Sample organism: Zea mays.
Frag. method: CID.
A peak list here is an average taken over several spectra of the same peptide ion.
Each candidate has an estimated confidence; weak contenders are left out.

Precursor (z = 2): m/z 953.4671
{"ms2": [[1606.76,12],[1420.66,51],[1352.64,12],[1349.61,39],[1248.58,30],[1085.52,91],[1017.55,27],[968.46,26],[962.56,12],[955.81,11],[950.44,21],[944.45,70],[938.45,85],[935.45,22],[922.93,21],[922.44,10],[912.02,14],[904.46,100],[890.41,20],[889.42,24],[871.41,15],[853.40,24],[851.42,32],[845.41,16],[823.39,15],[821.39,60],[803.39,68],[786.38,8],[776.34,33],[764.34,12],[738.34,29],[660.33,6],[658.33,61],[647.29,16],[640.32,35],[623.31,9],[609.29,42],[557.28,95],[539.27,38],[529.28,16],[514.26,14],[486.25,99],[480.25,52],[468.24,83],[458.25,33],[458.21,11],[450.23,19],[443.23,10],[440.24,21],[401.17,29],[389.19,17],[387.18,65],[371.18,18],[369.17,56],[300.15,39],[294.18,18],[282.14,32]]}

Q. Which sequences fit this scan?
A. PTTSVATYFSLEEWFK
Probability: 99%

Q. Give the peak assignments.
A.
b5	486.25
b6	557.28
y8	1085.52
y7	938.45
b5-H2O	468.24
precursor-H2O²⁺	944.45
b8-H2O	803.39
b4	387.18
b7	658.33
b8	821.39
b4-H2O	369.17
y3	480.25
y11	1420.66
y4	609.29
b3	300.15
y10	1349.61
b6-H2O	539.27
b7-H2O	640.32
a5	458.25
y6	851.42
b3-H2O	282.14
y9	1248.58
y5	738.34
b9	968.46
b9-H2O	950.44
y2	294.18
y14-H2O²⁺	845.41
a6	529.28
y13	1606.76

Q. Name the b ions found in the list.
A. b3, b4, b5, b6, b7, b8 and b9.

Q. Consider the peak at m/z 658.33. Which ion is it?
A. m/z 658.33 is labelled b7, which refers to the first 7 residues (PTTSVAT), charge 1+.

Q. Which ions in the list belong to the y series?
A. y2, y3, y4, y5, y6, y7, y8, y9, y10, y11 and y13.